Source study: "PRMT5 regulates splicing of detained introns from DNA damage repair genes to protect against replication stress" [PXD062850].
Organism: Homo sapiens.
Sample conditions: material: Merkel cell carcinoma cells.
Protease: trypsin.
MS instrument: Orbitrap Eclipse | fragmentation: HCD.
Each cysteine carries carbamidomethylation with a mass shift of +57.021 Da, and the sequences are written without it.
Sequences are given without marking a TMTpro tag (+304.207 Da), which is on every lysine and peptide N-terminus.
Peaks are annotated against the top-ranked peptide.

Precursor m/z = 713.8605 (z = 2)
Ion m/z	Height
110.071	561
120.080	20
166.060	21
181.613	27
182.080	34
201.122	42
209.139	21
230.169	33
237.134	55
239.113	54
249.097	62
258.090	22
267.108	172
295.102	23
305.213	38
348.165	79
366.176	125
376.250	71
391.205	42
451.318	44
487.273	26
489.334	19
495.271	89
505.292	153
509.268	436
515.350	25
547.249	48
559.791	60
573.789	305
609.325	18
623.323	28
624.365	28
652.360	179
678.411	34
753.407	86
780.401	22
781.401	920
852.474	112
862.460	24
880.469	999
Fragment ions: 182.080 = y1 | 547.249 = y4 | 376.250 = b1 | 505.292 = b2 | 652.360 = b3 | 781.401 = b4 | 880.469 = b5 | 509.268 = b6^2 | 573.789 = b7^2 | 623.323 = b8^2 | 862.460 = b5-H2O | 624.365 = a3 | 753.407 = a4 | 852.474 = a5 | 209.139 = VH-CO internal | 237.134 = VH internal | 239.113 = HE-CO internal | 249.097 = HE-H2O internal | 267.108 = HE internal | 348.165 = EVH-H2O internal | 366.176 = EVH internal | 110.071 = imm. H | 120.080 = imm. F | 305.213 = whole tag
Sequences that fit:
1. AEFEVHEVY (high, 99%)
Elemental formula: C60[13C]7H96N12[15N]2O20
Monoisotopic mass: 1425.7101 Da
Matched intensity: 89%
Cleavages seen: 8 of 8
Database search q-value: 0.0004
Protein's organism: Homo sapiens
Specificity: one end was not made by the enzyme